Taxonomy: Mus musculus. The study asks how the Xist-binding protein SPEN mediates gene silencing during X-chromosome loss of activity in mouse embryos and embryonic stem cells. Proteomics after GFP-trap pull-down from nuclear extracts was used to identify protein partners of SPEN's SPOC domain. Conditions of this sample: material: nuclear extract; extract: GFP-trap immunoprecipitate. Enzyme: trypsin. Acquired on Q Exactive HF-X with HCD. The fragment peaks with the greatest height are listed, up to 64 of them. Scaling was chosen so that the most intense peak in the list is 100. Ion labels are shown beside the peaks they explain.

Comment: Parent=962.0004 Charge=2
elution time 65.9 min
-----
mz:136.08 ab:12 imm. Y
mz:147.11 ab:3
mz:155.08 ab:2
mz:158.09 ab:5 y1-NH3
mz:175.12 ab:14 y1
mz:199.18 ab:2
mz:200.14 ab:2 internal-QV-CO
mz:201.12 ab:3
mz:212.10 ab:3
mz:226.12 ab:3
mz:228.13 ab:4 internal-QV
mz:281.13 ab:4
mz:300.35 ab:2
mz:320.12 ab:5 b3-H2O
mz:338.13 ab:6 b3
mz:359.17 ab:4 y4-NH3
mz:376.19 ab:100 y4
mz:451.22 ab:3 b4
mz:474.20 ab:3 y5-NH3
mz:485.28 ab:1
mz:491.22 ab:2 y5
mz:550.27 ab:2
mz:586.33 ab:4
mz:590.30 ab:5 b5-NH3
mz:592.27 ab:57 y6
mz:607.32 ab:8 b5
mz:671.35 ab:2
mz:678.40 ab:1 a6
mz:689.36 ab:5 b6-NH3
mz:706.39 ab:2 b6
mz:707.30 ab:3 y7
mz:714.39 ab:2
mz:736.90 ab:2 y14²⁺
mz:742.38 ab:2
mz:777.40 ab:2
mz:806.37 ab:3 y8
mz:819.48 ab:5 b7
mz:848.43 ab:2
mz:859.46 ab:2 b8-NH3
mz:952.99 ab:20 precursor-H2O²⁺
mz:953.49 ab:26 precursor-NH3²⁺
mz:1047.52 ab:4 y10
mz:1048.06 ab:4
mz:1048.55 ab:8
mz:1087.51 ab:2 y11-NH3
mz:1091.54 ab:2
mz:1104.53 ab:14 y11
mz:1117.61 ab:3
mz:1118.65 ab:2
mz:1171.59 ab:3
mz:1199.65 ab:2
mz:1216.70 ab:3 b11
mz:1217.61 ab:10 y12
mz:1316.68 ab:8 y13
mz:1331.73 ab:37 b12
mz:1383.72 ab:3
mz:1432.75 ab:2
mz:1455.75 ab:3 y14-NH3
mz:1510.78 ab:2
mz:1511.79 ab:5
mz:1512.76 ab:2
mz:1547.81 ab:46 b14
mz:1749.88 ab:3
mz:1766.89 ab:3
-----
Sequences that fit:
- SSYIRVLGIQVDTDGSGR, 99%
PTMs: none
Calculated mass: 1921.9858 Da
Precursor error: +0.3 ppm
Bonds covered: 12 of 17
Organism: Mus musculus